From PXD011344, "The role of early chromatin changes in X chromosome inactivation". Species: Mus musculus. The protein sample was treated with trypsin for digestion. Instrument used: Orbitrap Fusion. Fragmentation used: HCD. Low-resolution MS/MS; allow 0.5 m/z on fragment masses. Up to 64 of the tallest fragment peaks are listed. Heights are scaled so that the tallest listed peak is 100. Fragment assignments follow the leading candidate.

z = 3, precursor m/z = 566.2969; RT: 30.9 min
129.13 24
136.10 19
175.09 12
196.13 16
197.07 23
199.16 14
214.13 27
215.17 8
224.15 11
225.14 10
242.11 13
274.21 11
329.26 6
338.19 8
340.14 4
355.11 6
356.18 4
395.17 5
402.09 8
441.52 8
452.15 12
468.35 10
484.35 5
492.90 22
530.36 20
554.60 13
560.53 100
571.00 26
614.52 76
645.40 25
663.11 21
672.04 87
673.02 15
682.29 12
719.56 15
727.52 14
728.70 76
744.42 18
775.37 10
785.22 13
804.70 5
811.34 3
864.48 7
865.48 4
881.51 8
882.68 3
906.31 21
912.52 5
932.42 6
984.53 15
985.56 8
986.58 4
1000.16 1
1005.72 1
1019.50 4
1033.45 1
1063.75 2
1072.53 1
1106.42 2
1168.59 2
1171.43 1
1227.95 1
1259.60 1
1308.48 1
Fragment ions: 175.09 (y1), 530.36 (y4), 645.40 (y5), 744.42 (y6), 881.51 (y7), 441.52 (y7++), 984.53 (y8), 492.90 (y8++), 571.00 (y10++), 614.52 (y11++), 672.04 (y12++), 728.70 (y13++), 785.22 (y14++), 242.11 (b2), 355.11 (b3), 727.52 (y6-NH3), 864.48 (y7-NH3), 719.56 (y13-H2O++), 224.15 (b2-H2O), 338.19 (b3-NH3), 468.35 (b9-H2O++), 214.13 (a2), 560.53 (precursor-H2O+++), 865.48 (y7-NH3 iso1), 882.68 (y7 iso1), 985.56 (y8 iso1)
Suggested sequence: QLLDSGVCHVDKLNR
Conf.: 0.99
Modifications: none
Theoretical neutral mass: 1695.8726 Da
Precursor error: -2.2 ppm
Bond coverage: 11 of 14
Organism: Mus musculus
Observed mass: 1695.869 Da